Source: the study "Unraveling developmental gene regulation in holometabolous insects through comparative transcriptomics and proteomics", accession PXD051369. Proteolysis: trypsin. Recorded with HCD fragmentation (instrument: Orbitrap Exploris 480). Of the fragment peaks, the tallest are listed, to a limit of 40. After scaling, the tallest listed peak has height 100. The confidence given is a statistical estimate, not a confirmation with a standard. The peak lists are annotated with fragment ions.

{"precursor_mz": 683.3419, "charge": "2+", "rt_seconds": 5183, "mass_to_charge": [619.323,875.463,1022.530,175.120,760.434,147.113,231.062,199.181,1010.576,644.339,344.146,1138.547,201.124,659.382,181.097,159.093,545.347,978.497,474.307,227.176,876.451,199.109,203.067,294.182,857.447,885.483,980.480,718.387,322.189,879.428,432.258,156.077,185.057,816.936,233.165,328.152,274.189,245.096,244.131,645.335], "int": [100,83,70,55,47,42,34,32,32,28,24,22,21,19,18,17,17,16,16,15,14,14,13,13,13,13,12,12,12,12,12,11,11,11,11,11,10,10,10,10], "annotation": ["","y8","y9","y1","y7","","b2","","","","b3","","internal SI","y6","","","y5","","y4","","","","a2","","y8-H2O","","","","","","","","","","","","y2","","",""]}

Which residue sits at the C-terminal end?
R, arginine.

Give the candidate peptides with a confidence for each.
DDLFN(deam)TNASIVR (confidence 90%)